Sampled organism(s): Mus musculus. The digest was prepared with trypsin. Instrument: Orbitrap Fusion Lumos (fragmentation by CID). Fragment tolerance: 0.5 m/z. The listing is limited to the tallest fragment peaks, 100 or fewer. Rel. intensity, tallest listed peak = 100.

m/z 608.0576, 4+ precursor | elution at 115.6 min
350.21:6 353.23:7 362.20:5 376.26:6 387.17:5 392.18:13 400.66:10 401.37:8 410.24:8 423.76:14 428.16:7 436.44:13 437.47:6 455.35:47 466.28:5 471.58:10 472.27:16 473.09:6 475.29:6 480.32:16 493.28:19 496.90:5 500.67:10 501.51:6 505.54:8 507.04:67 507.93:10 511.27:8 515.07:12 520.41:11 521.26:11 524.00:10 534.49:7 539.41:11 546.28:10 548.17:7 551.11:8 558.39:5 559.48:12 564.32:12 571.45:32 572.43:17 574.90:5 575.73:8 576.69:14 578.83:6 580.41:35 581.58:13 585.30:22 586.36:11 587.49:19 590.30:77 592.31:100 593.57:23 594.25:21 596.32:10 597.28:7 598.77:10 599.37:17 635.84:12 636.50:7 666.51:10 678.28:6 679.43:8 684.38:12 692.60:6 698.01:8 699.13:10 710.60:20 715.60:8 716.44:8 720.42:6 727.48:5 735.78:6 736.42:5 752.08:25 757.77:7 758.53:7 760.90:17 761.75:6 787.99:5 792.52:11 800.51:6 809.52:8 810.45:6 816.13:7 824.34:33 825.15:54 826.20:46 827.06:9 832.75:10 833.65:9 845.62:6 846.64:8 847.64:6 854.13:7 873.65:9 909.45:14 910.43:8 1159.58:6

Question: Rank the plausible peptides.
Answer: (+229.16)-M(+15.99)QGHM(+15.99)ISLPYTPQVLHC(+57.02)R
Assignment confidence: confident

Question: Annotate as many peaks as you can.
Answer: [(455.35, "y7(2+)"), (580.41, "b8(2+)"), (585.30, "y4"), (710.60, "b10(2+)"), (587.49, "y9(2+)"), (760.90, "b11(2+)"), (472.27, "y3"), (480.32, "b6(2+)"), (909.45, "y7"), (423.76, "b5(2+)"), (684.38, "y5"), (635.84, "y10(2+)"), (586.36, "y4 isotope"), (792.52, "y13(2+)"), (524.00, "b7(2+)"), (873.65, "b13(2+)"), (910.43, "y7 isotope"), (809.52, "b12(2+)"), (692.60, "y11(2+)"), (473.09, "y3 isotope"), (1159.58, "b8")]

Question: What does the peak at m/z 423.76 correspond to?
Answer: m/z 423.76 corresponds to b5(2+), i.e. the first 5 residues (MQGHM), charge 2+.